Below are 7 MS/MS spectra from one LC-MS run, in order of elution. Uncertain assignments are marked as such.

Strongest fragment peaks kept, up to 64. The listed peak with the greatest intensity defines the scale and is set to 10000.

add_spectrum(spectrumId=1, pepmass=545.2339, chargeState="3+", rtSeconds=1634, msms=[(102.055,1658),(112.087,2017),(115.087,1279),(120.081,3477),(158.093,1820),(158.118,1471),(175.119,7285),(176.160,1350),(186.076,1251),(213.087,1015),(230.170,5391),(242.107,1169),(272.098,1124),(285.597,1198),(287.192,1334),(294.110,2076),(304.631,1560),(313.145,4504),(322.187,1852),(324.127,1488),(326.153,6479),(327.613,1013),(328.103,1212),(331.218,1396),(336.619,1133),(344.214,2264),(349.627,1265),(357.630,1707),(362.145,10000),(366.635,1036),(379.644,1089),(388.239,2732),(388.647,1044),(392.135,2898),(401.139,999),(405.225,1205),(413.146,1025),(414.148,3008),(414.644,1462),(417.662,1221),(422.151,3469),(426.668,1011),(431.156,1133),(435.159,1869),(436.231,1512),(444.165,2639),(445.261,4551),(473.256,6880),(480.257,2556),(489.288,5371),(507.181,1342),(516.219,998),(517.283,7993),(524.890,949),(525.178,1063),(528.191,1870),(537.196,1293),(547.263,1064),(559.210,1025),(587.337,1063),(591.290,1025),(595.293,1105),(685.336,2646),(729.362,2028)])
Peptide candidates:
- (tmt)-TGEPDEEEGTFR, carrying a calcium ion in place of two protons (+37.947 Da) at an undetermined site (fairly high)
Precursor neutral mass: 1632.680 Da
Fragment matches: immonium E (102.055); immonium R-NH3 (112.087); immonium F (120.081); y1-NH3 (158.093); y1 (175.119); cleaved tag (230.170); y2 (322.187); y5(2+) (324.127); b1 (331.218); y6-H2O(2+) (379.644); b2 (388.239); y6(2+) (388.647); y3-H2O (405.225); y7-H2O(2+) (444.165); y4 (480.257); a3 (489.288); b3 (517.283); y9(2+) (559.210); b5 (729.362)

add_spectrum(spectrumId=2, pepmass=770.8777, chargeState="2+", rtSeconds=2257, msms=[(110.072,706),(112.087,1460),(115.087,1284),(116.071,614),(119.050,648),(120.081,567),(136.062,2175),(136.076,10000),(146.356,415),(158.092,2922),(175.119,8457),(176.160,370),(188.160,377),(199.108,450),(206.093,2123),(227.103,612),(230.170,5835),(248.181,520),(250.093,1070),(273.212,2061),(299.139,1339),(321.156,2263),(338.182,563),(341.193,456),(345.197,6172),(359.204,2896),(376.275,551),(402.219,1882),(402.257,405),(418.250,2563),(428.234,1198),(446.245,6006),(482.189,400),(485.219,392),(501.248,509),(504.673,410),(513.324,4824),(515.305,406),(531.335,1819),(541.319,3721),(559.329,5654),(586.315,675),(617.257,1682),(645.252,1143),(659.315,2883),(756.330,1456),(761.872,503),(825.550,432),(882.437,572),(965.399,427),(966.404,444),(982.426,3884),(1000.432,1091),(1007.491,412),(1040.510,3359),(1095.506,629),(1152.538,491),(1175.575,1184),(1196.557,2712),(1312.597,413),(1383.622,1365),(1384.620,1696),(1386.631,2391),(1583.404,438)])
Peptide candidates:
- (tmt)-DTLPED(-h2o)TGYYR (fairly high)
Molecular formula: C66[13C]4H102N15[15N]O23 | Calculated mass: 1539.7408 Da | Share of listed intensity explained: 67% | Bonds covered: 8 of 10 | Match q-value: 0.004 | Precursor neutral mass: 1539.741 Da | Order not shown by the fragments: P4-E5, T7-G8
Fragment matches: immonium R-NH3 (112.087); immonium Y (136.076); y1-NH3 (158.092); y1 (175.119); internal-PE-CO (199.108); internal-PE (227.103); cleaved tag (230.170); y2-NH3 (321.156); y2 (338.182); b1 (345.197); a2 (418.250); b2-H2O (428.234); b2 (446.245); internal-PED(-h2o)TG (482.189); y3 (501.248); a3 (531.335); b3-H2O (541.319); b3 (559.329); internal-PED(-h2o)TGY (645.252); y5 (659.315); y6 (756.330); precursor-H2O(2+) (761.872); b6 (882.437); y8-NH3 (965.399); y8-NH3 isotope (966.404); y8 (982.426); b8 (1040.510); y9 (1095.506); y10 (1196.557)

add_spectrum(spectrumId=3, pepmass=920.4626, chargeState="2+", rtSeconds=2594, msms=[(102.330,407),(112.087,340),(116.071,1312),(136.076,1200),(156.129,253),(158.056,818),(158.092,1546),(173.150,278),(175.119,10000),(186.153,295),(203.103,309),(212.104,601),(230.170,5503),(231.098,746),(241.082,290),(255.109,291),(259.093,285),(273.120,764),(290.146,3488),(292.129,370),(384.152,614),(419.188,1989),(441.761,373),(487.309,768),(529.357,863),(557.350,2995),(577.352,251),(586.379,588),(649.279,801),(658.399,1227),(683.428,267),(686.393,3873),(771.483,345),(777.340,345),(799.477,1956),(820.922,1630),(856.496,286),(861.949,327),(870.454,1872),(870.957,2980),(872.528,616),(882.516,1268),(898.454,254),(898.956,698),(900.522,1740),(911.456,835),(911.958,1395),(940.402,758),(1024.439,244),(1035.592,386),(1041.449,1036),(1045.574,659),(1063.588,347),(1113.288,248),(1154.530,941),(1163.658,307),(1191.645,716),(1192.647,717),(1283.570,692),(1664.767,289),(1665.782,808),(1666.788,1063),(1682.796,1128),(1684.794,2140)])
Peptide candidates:
- (tmt)-VK(succ)ELTYQTEEDR (fairly high)
Molecular formula: C76[13C]4H127N18[15N]O30 | Calculated mass: 1838.9101 Da | Share of listed intensity explained: 71% | Bonds covered: 9 of 11 | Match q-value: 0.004 | Precursor neutral mass: 1838.911 Da | Order not shown by the fragments: V1-K2, T8-E9
Fragment matches: immonium R-NH3 (112.087); immonium Y (136.076); y1-NH3 (158.092); y1 (175.119); internal-TE-CO (203.103); cleaved tag (230.170); internal-TE (231.098); internal-EE-H2O (241.082); internal-EE (259.093); y2-NH3 (273.120); y2 (290.146); internal-YQ (292.129); y3 (419.188); a2 (529.357); b2 (557.350); y5 (649.279); a3 (658.399); b3 (686.393); a4 (771.483); y6 (777.340); b4 (799.477); a5 (872.528); b5-H2O (882.516); b5 (900.522); precursor-H2O(2+) (911.456); precursor-NH3(2+) (911.958); y7 (940.402); a6 (1035.592); y8 (1041.449); b6-H2O (1045.574); b6 (1063.588); y9 (1154.530); a7 (1163.658); b7 (1191.645); b7 isotope (1192.647); y10 (1283.570)

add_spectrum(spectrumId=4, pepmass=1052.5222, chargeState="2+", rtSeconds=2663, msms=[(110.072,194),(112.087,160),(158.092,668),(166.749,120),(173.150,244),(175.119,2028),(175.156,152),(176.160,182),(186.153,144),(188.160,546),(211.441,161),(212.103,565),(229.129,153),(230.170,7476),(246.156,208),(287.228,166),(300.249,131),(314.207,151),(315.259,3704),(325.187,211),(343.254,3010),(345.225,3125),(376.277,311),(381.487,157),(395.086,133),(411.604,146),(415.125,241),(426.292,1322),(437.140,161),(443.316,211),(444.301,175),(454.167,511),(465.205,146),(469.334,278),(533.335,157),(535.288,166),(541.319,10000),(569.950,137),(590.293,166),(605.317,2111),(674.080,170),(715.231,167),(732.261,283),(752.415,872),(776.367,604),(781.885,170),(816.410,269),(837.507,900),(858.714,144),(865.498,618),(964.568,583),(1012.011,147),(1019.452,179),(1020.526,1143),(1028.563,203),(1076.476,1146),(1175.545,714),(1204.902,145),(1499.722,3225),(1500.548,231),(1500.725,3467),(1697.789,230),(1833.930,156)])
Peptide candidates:
- (tmt)-IM(ox)DPNIVGNEH(ox)YDVAR (medium)
Precursor neutral mass: 2103.030 Da
Fragment matches: immonium H (110.072); immonium R-NH3 (112.087); y1-NH3 (158.092); y1 (175.119); y2-NH3 (229.129); cleaved tag (230.170); y2 (246.156); a1 (315.259); internal-PNI (325.187); b1 (343.254); y3 (345.225); b2-CH4SO (426.292); internal-GNEH(ox) (454.167); b3-CH4SO (541.319); b3 (605.317); b5-CH4SO (752.415); y6 (776.367); b5 (816.410); b6-CH4SO (865.498); b7-CH4SO (964.568); y8 (1019.452); precursor-CH4SO(2+) (1020.526); b7 (1028.563); y9 (1076.476); y10 (1175.545); y13 (1499.722); y13 isotope (1500.725); y15-CH4SO (1697.789)

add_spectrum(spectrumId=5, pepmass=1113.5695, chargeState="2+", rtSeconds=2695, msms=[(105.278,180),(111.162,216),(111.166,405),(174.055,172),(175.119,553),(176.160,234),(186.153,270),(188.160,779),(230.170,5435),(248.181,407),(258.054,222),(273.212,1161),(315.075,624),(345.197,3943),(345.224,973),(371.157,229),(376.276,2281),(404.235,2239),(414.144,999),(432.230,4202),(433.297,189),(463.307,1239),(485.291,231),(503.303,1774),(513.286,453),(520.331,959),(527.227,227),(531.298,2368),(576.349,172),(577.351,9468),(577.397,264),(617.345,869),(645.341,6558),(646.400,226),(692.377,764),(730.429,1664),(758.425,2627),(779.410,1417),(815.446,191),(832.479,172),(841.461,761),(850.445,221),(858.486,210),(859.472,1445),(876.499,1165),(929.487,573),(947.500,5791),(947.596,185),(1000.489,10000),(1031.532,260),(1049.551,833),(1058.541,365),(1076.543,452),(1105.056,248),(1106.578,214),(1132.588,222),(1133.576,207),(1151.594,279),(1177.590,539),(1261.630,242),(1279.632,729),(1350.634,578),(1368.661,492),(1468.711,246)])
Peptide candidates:
- (tmt)-DSVNLTW(kyn)TEPASDGGSK(tmt) (fairly high)
Molecular formula: C89[13C]8H154N22[15N]2O35 | Calculated mass: 2225.1218 Da | Share of listed intensity explained: 74% | Bonds covered: 16 of 16 | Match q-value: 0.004 | Precursor neutral mass: 2225.124 Da | Order not shown by the fragments: none
Fragment matches: cleaved tag (230.170); b1 (345.197); internal-PASD (371.157); y1 (376.276); a2 (404.235); b2 (432.230); y2 (463.307); a3 (503.303); b3-H2O (513.286); y3 (520.331); b3 (531.298); y4 (577.351); a4 (617.345); b4 (645.341); y5 (692.377); a5 (730.429); b5 (758.425); y6 (779.410); b6-H2O (841.461); y7 (850.445); b6 (859.472); y8-H2O (929.487); y8 (947.500); b7-H2O (1031.532); b7 (1049.551); y9-H2O (1058.541); y9 (1076.543); precursor-NH3(2+) (1105.056); b8-H2O (1132.588); b8-NH3 (1133.576); y10 (1177.590); b9-H2O (1261.630); b9 (1279.632); y11-NH3 (1350.634); y12 (1468.711)

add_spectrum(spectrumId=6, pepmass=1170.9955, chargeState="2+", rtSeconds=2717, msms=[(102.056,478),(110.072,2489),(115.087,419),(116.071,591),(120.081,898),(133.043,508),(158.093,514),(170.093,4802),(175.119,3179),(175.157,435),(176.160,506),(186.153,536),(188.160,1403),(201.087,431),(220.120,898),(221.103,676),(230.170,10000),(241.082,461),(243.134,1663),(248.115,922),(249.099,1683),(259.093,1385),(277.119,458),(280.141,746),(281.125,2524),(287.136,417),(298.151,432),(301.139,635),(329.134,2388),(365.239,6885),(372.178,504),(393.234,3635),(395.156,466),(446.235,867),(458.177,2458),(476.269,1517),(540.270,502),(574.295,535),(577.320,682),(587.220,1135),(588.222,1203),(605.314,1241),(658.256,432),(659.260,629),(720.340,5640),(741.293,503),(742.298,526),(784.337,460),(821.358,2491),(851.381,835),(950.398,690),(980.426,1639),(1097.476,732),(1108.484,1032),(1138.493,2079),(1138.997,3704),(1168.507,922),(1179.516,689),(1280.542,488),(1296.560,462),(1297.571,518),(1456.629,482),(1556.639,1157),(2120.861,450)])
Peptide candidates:
- (tmt)-YM(ox)EDMEQAFESC(cam)QAAER with an M+1 precursor (high)
Molecular formula: C93[13C]4H147N24[15N]O36S3 | Calculated mass: 2338.9707 Da | Share of listed intensity explained: 60% | Bonds covered: 11 of 16 | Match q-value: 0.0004 | Precursor neutral mass: 2339.976 Da (M+1 peak) | Order not shown by the fragments: E3-D4, M5-E6, S11-C12, A14-E16
Fragment matches: immonium E (102.056); immonium F (120.081); immonium C(cam) (133.043); y1-NH3 (158.093); y1 (175.119); cleaved tag (230.170); y2-NH3 (287.136); a1 (365.239); b1 (393.234); y4 (446.235); b2-CH4SO (476.269); b2 (540.270); y5 (574.295); b3-CH4SO (605.314); b4-CH4SO (720.340); b4 (784.337); y7 (821.358); b5-CH4SO (851.381); y8 (950.398); b6-CH4SO (980.426); y9 (1097.476); b7-CH4SO (1108.484); precursor-CH4SO(2+) (1138.493); precursor-CH4SO(2+) isotope (1138.997); y10 (1168.507); b8-CH4SO (1179.516); y11 (1296.560); y11 isotope (1297.571); y13 (1556.639)

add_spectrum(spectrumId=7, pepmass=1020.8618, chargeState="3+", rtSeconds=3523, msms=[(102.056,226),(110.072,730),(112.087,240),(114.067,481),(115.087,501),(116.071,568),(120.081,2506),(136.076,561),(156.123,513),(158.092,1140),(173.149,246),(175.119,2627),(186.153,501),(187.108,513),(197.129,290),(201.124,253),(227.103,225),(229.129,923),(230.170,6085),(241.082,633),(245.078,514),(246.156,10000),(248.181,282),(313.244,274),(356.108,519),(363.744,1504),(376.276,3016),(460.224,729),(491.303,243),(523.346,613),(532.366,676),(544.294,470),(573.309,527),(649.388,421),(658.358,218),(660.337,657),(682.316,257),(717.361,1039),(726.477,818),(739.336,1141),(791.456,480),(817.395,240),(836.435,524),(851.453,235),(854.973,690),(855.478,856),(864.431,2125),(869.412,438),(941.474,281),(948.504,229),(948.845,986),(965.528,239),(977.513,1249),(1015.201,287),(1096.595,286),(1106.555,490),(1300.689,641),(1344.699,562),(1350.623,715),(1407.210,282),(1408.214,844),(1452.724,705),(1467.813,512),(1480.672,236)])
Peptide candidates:
- (tmt)-DK(succ)SGFIEEDELGSILK(tmt)GFSSDAR with an M+2 precursor (fairly high)
Molecular formula: C128[13C]8H214N30[15N]2O47 | Calculated mass: 3057.5548 Da | Share of listed intensity explained: 62% | Bonds covered: 12 of 22 | Precursor neutral mass: 3059.564 Da (M+2 peak) | Order not shown by the fragments: D1-K2, E8-D9, E10-L15, F18-D21
Fragment matches: immonium E (102.056); immonium R-NH3 (112.087); immonium F (120.081); y1-NH3 (158.092); y1 (175.119); internal-SI (201.124); y2-NH3 (229.129); cleaved tag (230.170); internal-ED (245.078); y2 (246.156); b2 (573.309); internal-K(tmt)GFS (649.388); b3 (660.337); y6 (682.316); b4 (717.361); y7 (739.336); a5 (836.435); y14(2+) (854.973); y14(2+) isotope (855.478); b5 (864.431); b6 (977.513); y8 (1096.595); b7 (1106.555); b9 (1350.623); b21(2+) (1407.210)

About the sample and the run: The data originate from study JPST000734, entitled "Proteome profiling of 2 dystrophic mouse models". Sample origin: Mus musculus. The sample: strain: C57BL/6 background; material: tibialis anterior muscle; health: mixed: healthy and Duchenne muscular dystrophy models; multiplexed genotypes: wild type, mdx, mdx52 (3 mice each); fraction: IEF fraction 11. Proteolytic enzyme: trypsin. MS instrument: Q Exactive | fragmentation: HCD.